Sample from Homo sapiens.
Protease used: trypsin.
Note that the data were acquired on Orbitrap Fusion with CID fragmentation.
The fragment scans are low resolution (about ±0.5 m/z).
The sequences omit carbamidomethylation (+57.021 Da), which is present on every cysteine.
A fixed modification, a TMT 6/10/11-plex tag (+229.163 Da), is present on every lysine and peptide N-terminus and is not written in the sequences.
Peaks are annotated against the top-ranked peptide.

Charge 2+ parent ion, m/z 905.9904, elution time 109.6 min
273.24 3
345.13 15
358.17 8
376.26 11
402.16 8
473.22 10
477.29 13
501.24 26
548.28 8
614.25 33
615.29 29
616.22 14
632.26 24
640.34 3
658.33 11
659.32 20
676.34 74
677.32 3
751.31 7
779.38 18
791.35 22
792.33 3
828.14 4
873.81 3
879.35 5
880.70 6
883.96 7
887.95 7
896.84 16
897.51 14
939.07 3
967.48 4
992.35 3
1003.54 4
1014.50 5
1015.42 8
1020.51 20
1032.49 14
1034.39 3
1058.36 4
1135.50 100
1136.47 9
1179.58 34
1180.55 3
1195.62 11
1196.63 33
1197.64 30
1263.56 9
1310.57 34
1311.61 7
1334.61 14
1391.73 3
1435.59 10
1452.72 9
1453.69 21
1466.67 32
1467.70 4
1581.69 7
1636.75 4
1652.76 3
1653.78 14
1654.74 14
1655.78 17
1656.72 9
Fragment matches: y1 +K = 376.26 | y2 +T = 477.29 | y3 +A = 548.28 | y4 +Q = 676.34 | y5 +D = 791.35 | y7 +QI = 1032.49 | y8 +F = 1179.58 | y9 +M = 1310.57 | y11 +GV = 1466.67 | b1 +D = 345.13 | b2 +G = 402.16 | b3 +V = 501.24 | b4 +M = 632.26 | b5 +F = 779.38 | b7 +QI = 1020.51 | b8 +D = 1135.50 | b9 +Q = 1263.56 | b10 +A = 1334.61 | b11 +T = 1435.59 | y1-H2O = 358.17 | y4-H2O = 658.33 | y4-NH3 = 659.32 | y7-H2O = 1014.50 | y7-NH3 = 1015.42 | y10-H2O = 1391.73 | b4-H2O = 614.25 | b7-NH3 = 1003.54 | a3 = 473.22 | a5 = 751.31 | a6 = 879.35 | precursor-H2O(2+) = 896.84 | y4+i = 677.32 | y5+i = 792.33 | b8+i = 1136.47 | y8+i = 1180.55 | y9+i = 1311.61 | y11+i = 1467.70
Matches:
* DGVMFQIDQATK 0.99
Mods: only the fixed ones; Molecular formula: C74[13C]8H133N17[15N]2O24S; Theoretical neutral mass: 1809.9701 Da; Share of listed intensity explained: 70%; Bonds covered: 10 of 11; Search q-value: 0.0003; Protein match: Mammalian ependymin-related protein 1 (EPDR1, Q9UM22); Protein positions: 100-111; Species: Homo sapiens; Order not fixed by the main ion series: Q6-I7